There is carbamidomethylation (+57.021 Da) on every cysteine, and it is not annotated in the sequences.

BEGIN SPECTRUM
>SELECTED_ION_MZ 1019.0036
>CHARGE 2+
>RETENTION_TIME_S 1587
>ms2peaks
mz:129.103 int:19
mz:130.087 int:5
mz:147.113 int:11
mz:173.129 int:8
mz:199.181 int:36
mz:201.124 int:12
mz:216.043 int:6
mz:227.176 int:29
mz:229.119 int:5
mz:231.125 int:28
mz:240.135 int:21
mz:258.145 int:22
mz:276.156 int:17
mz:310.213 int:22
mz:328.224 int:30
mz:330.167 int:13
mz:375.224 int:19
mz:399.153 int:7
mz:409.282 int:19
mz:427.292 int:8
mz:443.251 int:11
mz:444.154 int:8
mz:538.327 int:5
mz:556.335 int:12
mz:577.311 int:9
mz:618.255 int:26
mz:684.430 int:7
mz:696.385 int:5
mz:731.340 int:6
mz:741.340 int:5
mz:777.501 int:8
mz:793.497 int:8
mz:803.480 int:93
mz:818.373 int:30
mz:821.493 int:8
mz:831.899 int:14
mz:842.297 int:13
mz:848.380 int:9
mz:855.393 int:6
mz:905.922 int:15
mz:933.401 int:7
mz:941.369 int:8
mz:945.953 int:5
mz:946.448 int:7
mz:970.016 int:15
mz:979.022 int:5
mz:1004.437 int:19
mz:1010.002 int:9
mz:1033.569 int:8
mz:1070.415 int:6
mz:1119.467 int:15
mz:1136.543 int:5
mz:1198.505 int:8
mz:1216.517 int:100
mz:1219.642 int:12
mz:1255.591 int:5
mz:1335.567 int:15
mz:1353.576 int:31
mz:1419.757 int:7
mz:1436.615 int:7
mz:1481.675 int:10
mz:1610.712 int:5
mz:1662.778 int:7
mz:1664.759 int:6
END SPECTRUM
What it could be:
1. IITVEKHPDADSLY(ph)VEK: 99%
Molecular formula: C88H142N21O32P; Theoretical neutral mass: 2035.9867 Da; Matched intensity: 86%; Bonds covered: 15 of 16; Precursor neutral mass: 2035.993 Da
Assigned peaks: 129.103 = y1-H2O, 130.087 = y1-NH3, 147.113 = y1, 173.129 = int(TV-CO), 199.181 = a2, 201.124 = int(TV), 216.043 = Imm-Y(ph), 227.176 = b2, 229.119 = int(VE), 258.145 = y2-H2O, 276.156 = y2, 310.213 = b3-H2O, 328.224 = b3, 330.167 = int(TVE), 375.224 = y3, 399.153 = int(PDAD), 409.282 = b4-H2O, 427.292 = b4, 443.251 = int(ITVE), 444.154 = int(SLY(ph)), 538.327 = b5-H2O, 556.335 = b5, 618.255 = y4, 684.430 = b6, 731.340 = y5, 741.340 = y12²⁺, 793.497 = a7, 803.480 = b7-H2O, 818.373 = y6, 821.493 = b7, 831.899 = b14²⁺, 855.393 = y14²⁺, 905.922 = y15²⁺, 933.401 = y7, 945.953 = b16²⁺, 946.448 = b16²⁺ 13C, 970.016 = parent-H3PO4²⁺, 1004.437 = y8, 1010.002 = parent-H2O²⁺, 1033.569 = b9, 1119.467 = y9, 1198.505 = y10-H2O, 1216.517 = y10, 1219.642 = b11, 1335.567 = y11-H2O, 1353.576 = y11, 1419.757 = b13, 1481.675 = y12, 1610.712 = y13, 1662.778 = b14

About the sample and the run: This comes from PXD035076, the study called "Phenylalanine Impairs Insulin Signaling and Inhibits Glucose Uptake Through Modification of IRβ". The specimen is from Homo sapiens. The sample: strain: HepG2; material: cells; genotype: ectopic expression of FLAG-tagged insulin receptor; extract: anti-FLAG immunoprecipitation of insulin receptor, on-bead trypsin digest. Peptides were generated by digestion with trypsin. Instrument: Orbitrap Fusion Lumos; fragmentation: HCD.